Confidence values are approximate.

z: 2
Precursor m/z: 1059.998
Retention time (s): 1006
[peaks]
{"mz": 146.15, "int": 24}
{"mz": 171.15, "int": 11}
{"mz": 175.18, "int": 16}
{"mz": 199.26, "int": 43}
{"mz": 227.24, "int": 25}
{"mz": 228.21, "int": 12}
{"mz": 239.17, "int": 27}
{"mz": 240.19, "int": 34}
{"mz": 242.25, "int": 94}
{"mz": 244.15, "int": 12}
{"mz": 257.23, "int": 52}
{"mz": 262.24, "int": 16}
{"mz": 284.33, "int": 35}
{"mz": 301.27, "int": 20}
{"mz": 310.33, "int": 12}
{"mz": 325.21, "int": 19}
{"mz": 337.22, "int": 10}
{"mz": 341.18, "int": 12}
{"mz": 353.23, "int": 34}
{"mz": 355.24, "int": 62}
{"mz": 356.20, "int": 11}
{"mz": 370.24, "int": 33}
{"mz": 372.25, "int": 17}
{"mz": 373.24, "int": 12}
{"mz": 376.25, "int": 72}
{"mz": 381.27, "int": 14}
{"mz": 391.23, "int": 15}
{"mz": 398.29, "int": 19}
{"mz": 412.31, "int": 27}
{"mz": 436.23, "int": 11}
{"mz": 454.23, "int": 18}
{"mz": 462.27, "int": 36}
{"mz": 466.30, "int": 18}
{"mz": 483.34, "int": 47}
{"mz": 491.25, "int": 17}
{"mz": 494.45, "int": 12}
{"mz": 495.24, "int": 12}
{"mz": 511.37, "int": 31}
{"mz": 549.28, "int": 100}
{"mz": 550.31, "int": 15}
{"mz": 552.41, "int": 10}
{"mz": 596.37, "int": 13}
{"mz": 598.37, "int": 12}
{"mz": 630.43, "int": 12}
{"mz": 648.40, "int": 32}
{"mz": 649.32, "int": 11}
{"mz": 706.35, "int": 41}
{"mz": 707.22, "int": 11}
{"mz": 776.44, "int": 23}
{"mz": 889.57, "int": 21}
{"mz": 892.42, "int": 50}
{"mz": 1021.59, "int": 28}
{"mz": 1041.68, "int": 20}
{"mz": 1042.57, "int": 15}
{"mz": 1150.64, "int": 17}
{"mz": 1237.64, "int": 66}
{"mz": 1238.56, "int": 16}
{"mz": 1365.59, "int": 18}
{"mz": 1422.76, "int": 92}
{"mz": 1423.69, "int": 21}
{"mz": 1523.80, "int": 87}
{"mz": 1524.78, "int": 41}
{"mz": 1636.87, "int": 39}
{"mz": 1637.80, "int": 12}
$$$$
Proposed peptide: LIQQLTGQSEEGESQDSNR [99%]
Calculated mass: 2117.9825 Da | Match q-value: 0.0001 | Observed mass: 2117.981 Da | Stretches of unproven order: G12-E13, S14-Q15, S17-N18
Peak identities: 175.18 (y1); 199.26 (a2); 227.24 (b2); 337.22 (b3-H2O); 355.24 (b3); 356.20 (b3 isotope); 376.25 (y3); 466.30 (b4-NH3); 483.34 (b4); 491.25 (y4); 511.37 (y9++); 596.37 (b5); 706.35 (y6); 707.22 (y6 isotope); 892.42 (y8); 1021.59 (y9); 1150.64 (y10); 1237.64 (y11); 1238.56 (y11 isotope); 1365.59 (y12); 1422.76 (y13); 1423.69 (y13 isotope); 1523.80 (y14); 1524.78 (y14 isotope); 1636.87 (y15); 1637.80 (y15 isotope)

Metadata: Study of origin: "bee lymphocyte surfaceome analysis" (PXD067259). The material is from Apis mellifera. Conditions of this sample: material: hemocytes; extract: cell-surface tryptic shaving peptides. For digestion, trypsin was used. Fragment spectra were generated by HCD and measured on Orbitrap Exploris 240. Fragment tolerance: 0.5 m/z.